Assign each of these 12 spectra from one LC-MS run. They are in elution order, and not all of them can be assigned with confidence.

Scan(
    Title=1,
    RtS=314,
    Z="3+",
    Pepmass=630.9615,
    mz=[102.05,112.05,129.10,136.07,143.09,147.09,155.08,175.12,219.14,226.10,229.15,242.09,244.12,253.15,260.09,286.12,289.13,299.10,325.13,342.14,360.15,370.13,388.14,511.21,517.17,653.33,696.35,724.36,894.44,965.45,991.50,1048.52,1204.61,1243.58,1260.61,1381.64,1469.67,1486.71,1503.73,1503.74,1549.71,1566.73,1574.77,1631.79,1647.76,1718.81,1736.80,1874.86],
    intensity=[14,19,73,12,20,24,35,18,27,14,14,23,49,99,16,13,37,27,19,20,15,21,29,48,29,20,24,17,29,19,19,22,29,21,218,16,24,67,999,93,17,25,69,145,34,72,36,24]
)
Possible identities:
#1 GDSGAP[+15.9949]GERGPP[+15.9949]GAGGPP[+15.9949]GPR | 65%
Labelled peaks:
102.05 immonium E
155.08 internal GP
175.12 y1+
260.09 b3+
299.10 b4-H2O+
360.15 a5+
370.13 b5-H2O+
388.14 b5+
653.33 y7+
894.44 y10+
991.50 y11+
1048.52 y12+
1204.61 y13+
1486.71 y16-NH3+
1503.73 y16+
1574.77 y17+
1631.79 y18+
1718.81 y19+

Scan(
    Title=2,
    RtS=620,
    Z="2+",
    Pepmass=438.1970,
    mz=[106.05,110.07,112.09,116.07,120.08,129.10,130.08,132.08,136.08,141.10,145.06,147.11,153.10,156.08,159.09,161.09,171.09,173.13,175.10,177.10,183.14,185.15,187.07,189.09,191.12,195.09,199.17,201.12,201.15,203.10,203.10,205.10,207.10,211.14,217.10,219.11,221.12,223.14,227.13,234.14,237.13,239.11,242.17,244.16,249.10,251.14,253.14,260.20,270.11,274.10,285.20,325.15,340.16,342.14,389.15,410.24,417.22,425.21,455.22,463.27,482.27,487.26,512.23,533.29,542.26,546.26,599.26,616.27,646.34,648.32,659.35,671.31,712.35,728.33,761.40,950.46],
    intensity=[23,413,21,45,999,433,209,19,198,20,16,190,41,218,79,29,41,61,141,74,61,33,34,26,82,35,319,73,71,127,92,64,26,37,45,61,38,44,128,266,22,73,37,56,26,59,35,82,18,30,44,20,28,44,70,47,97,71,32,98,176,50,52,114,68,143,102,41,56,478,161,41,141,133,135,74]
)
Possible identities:
#1 FGESLDAH | 90%
PTMs: none; Precursor error: -3.0 ppm
Labelled peaks:
110.07 immonium H
120.08 immonium F
156.08 y1+
177.10 a2+
205.10 b2+
219.11 y4-H2O++
274.10 internal GES
342.14 y3+
455.22 y4+
542.26 y5+
728.33 y7+

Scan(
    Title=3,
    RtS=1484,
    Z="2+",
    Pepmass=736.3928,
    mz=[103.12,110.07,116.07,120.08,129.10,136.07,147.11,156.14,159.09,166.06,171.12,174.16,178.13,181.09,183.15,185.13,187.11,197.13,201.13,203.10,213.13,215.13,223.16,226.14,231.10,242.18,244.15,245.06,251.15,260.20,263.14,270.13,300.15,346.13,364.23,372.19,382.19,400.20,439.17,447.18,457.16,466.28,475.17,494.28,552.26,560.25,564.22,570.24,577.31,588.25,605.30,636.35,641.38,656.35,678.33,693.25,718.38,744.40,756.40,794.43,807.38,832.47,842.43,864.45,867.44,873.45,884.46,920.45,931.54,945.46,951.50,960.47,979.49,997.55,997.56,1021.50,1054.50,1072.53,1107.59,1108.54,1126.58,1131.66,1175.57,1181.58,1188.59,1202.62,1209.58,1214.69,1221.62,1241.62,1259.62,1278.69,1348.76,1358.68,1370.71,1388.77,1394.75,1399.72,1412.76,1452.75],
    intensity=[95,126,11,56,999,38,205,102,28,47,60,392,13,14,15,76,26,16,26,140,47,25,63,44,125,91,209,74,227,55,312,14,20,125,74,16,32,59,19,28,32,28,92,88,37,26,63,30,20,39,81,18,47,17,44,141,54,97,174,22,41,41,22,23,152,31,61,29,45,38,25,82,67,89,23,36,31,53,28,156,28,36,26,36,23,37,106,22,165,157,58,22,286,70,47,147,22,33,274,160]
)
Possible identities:
#1 LHLSTIELSSEDK | 85%
PTMs: none; Precursor error: +9.8 ppm
Labelled peaks:
110.07 immonium H
129.10 y1-H2O+
223.16 a2+
251.15 b2+
678.33 y6+
807.38 y7+
920.45 y8+
1021.50 y9+
1108.54 y10+
1221.62 y11+
1358.68 y12+

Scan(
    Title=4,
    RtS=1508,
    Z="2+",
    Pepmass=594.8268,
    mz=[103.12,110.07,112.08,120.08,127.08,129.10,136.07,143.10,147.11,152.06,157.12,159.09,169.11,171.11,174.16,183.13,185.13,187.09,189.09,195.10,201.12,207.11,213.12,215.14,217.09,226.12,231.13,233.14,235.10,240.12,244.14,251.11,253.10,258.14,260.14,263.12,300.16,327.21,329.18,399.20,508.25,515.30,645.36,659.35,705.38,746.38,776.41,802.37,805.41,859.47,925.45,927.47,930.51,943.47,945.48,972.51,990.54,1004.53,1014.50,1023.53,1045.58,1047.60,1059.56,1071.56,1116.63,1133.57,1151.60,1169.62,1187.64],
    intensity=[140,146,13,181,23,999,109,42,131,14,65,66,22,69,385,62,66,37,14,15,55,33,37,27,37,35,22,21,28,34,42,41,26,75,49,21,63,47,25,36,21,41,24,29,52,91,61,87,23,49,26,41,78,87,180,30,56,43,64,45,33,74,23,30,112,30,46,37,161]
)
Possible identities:
#1 TGVAISFIHDK at M+1 | 75%
Labelled peaks:
110.07 immonium H
120.08 immonium F
129.10 y1-H2O+
258.14 b3+
329.18 b4+
399.20 y3+
659.35 y5+
746.38 y6+
859.47 y7+
930.51 y8+
1023.53 b10-H2O+
1187.64 precursor+

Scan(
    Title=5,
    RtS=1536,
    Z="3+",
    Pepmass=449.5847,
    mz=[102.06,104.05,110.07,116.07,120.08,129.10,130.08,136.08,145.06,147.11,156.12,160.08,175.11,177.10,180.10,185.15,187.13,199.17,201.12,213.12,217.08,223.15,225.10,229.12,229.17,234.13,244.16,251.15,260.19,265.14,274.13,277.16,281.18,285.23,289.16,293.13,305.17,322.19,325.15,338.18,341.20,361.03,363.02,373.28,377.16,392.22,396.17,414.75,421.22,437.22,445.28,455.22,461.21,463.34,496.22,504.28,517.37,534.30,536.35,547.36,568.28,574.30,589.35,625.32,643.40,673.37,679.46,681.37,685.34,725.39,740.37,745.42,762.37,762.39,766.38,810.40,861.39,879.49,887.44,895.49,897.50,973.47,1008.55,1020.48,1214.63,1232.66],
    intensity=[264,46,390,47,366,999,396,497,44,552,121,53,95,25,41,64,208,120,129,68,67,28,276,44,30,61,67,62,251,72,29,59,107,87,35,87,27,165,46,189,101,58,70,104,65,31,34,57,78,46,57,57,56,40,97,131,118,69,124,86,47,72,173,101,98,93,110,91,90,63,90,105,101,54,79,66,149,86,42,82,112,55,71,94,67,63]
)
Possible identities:
#1 LSHLTEEYLLK at M+1 | 99%
PTMs: none
Labelled peaks:
102.06 immonium E
110.07 immonium H
136.08 immonium Y
147.11 y1+
201.12 b2+
260.19 y2+
338.18 b3+
373.28 y3+
534.30 b5-H2O+
536.35 y4+
673.37 precursor++
681.37 b6+
810.40 b7+
895.49 y7+
973.47 b8+
1008.55 y8+
1214.63 y10-H2O+
1232.66 y10+

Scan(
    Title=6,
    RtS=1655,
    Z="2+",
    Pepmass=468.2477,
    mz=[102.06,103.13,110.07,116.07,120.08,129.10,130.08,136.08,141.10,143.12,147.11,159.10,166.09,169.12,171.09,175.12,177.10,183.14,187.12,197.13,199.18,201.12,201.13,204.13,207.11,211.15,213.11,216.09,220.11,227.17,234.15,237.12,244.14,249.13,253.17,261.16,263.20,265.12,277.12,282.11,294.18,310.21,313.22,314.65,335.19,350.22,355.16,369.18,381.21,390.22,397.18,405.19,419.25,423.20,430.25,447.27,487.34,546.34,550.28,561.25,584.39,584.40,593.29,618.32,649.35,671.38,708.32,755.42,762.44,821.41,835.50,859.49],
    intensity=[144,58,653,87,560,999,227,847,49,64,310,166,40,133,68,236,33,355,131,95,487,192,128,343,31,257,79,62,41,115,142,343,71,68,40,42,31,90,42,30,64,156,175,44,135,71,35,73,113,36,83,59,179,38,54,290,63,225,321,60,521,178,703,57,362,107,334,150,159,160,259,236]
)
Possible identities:
#1 LLDPDSFK at M+1 | 99%
PTMs: none
Labelled peaks:
120.08 immonium F
129.10 y1-H2O+
147.11 y1+
227.17 b2+
294.18 y2+
381.21 y3+
593.29 y5+
708.32 y6+
821.41 y7+

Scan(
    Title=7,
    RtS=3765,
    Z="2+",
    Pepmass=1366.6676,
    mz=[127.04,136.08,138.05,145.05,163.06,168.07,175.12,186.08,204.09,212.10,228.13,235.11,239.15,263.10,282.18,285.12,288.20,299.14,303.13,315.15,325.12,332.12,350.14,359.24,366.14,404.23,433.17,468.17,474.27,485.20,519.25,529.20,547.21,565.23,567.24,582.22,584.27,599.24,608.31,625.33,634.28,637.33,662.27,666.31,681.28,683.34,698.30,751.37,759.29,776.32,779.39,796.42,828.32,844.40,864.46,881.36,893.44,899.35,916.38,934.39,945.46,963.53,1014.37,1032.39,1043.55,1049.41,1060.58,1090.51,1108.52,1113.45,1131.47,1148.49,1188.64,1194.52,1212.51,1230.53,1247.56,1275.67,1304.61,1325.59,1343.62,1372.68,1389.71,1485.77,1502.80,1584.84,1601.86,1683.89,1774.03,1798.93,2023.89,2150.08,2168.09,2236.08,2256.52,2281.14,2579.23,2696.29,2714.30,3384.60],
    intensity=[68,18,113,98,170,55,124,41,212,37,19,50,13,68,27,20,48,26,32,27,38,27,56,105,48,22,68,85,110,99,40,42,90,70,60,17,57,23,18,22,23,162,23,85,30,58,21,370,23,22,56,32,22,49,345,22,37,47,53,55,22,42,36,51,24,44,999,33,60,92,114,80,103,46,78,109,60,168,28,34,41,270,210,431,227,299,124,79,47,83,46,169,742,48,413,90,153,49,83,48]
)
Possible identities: no reliable match

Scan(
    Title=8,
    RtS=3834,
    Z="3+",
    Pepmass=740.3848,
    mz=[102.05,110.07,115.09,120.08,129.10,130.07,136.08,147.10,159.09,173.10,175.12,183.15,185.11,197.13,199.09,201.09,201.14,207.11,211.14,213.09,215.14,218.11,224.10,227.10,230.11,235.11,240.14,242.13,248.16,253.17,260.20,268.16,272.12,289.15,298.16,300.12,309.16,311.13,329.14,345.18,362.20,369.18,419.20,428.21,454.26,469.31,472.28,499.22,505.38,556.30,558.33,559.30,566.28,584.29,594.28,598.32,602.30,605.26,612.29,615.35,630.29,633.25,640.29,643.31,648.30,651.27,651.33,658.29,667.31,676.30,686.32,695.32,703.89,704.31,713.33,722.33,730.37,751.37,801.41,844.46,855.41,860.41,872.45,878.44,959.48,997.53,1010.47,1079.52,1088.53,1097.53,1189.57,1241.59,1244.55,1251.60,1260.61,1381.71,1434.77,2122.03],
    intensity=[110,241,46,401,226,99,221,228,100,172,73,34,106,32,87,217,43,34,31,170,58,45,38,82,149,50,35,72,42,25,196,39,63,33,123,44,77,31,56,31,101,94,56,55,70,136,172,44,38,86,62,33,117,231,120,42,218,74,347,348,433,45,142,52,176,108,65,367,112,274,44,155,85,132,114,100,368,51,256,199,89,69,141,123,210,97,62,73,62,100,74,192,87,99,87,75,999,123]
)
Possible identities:
#1 AEAQFLALLATESAADGPVNTK at M+2 | 98%
PTMs: none
Labelled peaks:
102.05 immonium E
120.08 immonium F
129.10 y1-H2O+
230.11 internal SAA
248.16 y2+
272.12 b3+
311.13 internal EAQ-H2O
329.14 internal EAQ
345.18 y3-NH3+
362.20 y3+
369.18 internal DGPV
558.33 y5+
598.32 y6-NH3+
615.35 y6+
643.31 b6-NH3+
730.37 y7+
801.41 y8+
844.46 b8+
855.41 y9-NH3+
872.45 y9+
959.48 y10+
1088.53 y11+
1189.57 y12+
1260.61 y13+

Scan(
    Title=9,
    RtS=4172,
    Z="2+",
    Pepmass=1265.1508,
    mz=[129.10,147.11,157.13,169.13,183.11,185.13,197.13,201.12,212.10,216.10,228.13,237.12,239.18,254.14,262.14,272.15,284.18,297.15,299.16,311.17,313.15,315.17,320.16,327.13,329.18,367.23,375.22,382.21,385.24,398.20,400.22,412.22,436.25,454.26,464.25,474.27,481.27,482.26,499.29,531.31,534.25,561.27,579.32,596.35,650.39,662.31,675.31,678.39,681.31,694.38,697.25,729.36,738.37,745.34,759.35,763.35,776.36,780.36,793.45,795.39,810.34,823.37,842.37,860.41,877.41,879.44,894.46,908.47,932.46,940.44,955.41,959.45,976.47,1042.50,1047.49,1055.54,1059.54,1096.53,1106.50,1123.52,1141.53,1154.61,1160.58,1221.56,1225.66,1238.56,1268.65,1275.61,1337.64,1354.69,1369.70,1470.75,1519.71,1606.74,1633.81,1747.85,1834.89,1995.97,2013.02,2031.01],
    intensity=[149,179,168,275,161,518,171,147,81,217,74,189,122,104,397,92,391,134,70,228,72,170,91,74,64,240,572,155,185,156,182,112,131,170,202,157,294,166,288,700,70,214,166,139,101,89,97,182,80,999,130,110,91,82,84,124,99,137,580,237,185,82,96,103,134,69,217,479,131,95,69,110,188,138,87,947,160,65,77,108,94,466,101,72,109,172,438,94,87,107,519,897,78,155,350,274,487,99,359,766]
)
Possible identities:
#1 LAVTNPVSNYTTNVFDVYGVIDK | 99%
PTMs: none; Precursor error: +2.8 ppm
Labelled peaks:
147.11 y1+
169.13 internal PV-CO
183.11 internal VT-H2O
185.13 b2+
197.13 internal PV
201.12 internal VT
212.10 internal NP
216.10 internal TN
262.14 y2+
311.17 internal NPV
313.15 internal TNP
315.17 internal VTN
320.16 internal VYG
367.23 b4-H2O+
375.22 y3+
385.24 b4+
398.20 internal NPVS
412.22 internal VTNP
481.27 b5-H2O+
482.26 b5-NH3+
499.29 b5+
531.31 y5+
561.27 internal PVSNY
579.32 b6-NH3+
596.35 b6+
662.31 internal PVSNYT
678.39 b7-NH3+
694.38 y6+
793.45 y7+
908.47 y8+
1055.54 y9+
1059.54 b10+
1154.61 y10+
1268.65 y11+
1369.70 y12+
1470.75 y13+
1633.81 y14+
1747.85 y15+
1834.89 y16+
2013.02 y18-H2O+
2031.01 y18+

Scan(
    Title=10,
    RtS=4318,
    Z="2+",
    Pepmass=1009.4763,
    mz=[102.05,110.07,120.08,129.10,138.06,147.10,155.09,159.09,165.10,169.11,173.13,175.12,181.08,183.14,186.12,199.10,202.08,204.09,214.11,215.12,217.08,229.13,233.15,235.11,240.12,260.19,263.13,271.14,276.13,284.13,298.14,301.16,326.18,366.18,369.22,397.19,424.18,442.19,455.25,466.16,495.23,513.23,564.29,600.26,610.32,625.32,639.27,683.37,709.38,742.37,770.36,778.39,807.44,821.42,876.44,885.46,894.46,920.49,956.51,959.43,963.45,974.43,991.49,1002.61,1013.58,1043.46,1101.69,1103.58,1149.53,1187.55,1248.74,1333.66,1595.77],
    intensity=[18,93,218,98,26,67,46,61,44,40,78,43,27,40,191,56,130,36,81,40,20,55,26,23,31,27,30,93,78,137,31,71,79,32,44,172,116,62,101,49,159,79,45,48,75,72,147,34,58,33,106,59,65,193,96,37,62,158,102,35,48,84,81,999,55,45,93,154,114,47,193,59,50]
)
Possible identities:
#1 FQFFDAINQEVDQFNR | 75%
Labelled peaks:
120.08 immonium F
175.12 y1+
276.13 b2+
564.29 y4+
778.39 y6+
1149.53 y9+
1333.66 y11+
1595.77 y13+

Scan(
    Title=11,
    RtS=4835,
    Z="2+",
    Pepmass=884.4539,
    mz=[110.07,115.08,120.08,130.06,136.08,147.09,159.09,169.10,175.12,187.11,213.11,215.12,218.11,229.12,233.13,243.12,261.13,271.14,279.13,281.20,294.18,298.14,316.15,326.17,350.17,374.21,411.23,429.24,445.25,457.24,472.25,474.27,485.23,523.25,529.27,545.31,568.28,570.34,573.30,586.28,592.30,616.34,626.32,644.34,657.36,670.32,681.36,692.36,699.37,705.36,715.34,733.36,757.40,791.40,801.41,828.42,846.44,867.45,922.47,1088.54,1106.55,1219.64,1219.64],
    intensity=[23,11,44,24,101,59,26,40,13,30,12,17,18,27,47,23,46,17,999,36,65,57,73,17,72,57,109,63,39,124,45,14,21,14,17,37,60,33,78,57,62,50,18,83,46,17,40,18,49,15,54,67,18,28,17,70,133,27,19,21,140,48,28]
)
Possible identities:
#1 IGGQETLFPYLAGAAPY | 99%
PTMs: none; Precursor error: +3.0 ppm
Labelled peaks:
120.08 immonium F
136.08 immonium Y
169.10 internal AP
271.14 internal AGAA
279.13 y2+
350.17 y3+
374.21 internal PYL
445.25 internal PYLA
457.24 a5+
485.23 b5+
568.28 b6-H2O+
573.30 internal PYLAGA
586.28 b6+
681.36 b7-H2O+
699.37 b7+
828.42 b8-H2O+
846.44 b8+
922.47 y9+
1088.54 b10-H2O+
1106.55 b10+
1219.64 b11+

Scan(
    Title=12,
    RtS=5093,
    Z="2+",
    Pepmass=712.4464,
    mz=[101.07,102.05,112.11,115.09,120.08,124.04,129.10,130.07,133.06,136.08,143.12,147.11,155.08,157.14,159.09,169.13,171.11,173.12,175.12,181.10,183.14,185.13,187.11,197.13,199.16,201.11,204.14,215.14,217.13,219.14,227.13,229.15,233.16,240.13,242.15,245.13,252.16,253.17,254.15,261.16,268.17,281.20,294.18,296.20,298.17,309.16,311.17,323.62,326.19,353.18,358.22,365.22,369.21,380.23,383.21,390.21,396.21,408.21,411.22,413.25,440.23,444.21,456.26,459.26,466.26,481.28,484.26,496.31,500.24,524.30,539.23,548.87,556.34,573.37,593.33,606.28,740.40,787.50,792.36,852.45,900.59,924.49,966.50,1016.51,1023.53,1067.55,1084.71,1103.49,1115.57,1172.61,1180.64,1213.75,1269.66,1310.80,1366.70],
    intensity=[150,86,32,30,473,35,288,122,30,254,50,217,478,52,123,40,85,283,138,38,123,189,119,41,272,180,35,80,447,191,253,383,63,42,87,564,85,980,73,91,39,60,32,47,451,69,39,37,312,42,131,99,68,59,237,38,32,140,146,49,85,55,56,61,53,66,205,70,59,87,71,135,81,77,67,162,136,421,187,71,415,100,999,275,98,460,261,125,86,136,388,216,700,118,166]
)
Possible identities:
#1 IPEALITLLAITR | 90%
PTMs: none; Precursor error: -1.9 ppm
Labelled peaks:
175.12 y1+
411.22 b4+
496.31 a5+
524.30 b5+
556.34 y5-NH3+
573.37 y5+
787.50 y7+
900.59 y8+
1084.71 y10+
1213.75 y11+
1310.80 y12+

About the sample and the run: The peptides come from proteins digested with trypsin.